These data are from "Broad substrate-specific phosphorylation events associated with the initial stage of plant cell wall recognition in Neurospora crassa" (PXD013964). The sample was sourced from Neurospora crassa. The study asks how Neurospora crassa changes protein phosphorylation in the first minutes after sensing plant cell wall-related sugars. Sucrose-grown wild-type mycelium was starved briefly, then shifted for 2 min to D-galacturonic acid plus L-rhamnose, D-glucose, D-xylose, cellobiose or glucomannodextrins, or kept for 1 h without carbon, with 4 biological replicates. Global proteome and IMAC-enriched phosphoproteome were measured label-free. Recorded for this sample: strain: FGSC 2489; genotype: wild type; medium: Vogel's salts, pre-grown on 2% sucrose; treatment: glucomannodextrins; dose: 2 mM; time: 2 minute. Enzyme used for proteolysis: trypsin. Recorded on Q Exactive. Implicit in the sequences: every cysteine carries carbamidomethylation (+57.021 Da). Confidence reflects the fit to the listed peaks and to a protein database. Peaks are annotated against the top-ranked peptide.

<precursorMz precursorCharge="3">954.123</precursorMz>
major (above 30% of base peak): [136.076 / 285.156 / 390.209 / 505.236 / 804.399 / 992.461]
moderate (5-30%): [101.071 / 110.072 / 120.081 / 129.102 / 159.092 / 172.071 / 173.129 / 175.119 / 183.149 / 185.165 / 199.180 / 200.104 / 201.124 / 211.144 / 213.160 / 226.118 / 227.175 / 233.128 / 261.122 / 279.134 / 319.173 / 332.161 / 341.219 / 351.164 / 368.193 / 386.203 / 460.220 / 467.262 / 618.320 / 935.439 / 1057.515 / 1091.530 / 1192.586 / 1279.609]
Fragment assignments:
* 175.119 = y1 +R
* 319.173 = y3 +GS
* 390.209 = y4 +A
* 505.236 = y5 +D
* 618.320 = y6 +I
* 804.399 = y7 +W
* 935.439 = y8 +M
* 992.461 = y9 +G
* 1091.530 = y10 +V
* 1192.586 = y11 +T
* 1279.609 = y12 +S
* 172.071 = b2 +NG
* 285.156 = b3 +L
* 386.203 = b4 +T
* 368.193 = b4-18
* 467.262 = b5-18
* 173.129 = internal-TV-28
* 200.104 = internal-AQ
* 201.124 = internal-TV
* 233.128 = internal-PY-28
* 261.122 = internal-PY
* 332.161 = internal-PYA
* 460.220 = internal-PYAQ
* 101.071 = imm Q
* 136.076 = imm Y
* 159.092 = imm W
Suggested sequence: NGLTVASQYSPYAQTSTVGMWIDAGSR (very high)
Calculated mass: 2859.3498 Da | Intensity explained: 77% | Cleavages seen: 14 of 26 | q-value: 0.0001 | Neutral mass: 2859.347 Da